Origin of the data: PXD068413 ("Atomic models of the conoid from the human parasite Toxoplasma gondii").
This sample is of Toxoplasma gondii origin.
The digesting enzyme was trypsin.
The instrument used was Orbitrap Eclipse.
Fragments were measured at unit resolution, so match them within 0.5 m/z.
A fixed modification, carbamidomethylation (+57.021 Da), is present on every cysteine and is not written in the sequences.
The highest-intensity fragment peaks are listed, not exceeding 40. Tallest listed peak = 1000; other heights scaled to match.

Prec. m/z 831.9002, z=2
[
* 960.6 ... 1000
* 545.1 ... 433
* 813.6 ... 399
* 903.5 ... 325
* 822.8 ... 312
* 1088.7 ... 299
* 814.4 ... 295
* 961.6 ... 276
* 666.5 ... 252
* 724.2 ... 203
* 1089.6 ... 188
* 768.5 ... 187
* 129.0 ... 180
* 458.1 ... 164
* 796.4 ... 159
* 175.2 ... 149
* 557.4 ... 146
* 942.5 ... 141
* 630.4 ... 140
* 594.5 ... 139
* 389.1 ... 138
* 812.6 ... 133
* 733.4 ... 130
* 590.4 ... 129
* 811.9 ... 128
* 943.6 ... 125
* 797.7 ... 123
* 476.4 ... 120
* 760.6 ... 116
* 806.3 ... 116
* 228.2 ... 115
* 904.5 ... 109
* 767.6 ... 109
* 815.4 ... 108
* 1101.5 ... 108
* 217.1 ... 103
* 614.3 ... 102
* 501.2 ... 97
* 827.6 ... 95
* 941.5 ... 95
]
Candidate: SEN[+0.9840]GSVKGPSEASAVSR
Posterior probability: 0.98
Modifications: deamidation on N3
Elemental formula: C66H111N21O29
Calculated monoisotopic mass: 1661.7857 Da
Error: +0.1 ppm
Explained intensity: 58%
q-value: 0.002
From protein: Uncharacterized protein (TGME49_250820, A0A125YIE5)
Protein positions: 964-980
Taxon: Toxoplasma gondii
Stretches of unproven order: S1-E2, P9-E11, A12-S16
Fragment ions:
175.2  y1
590.4  y6
903.5  y9
960.6  y10
1088.7  y11
545.1  y11(2+)
594.5  y12(2+)
666.5  y14(2+)
724.2  y15(2+)
217.1  b2
389.1  b4
501.2  y5-H2O
942.5  y10-H2O
557.4  b6-H2O
822.8  prec-H2O(2+)
904.5  y9 M+1
961.6  y10 M+1
1089.6  y11 M+1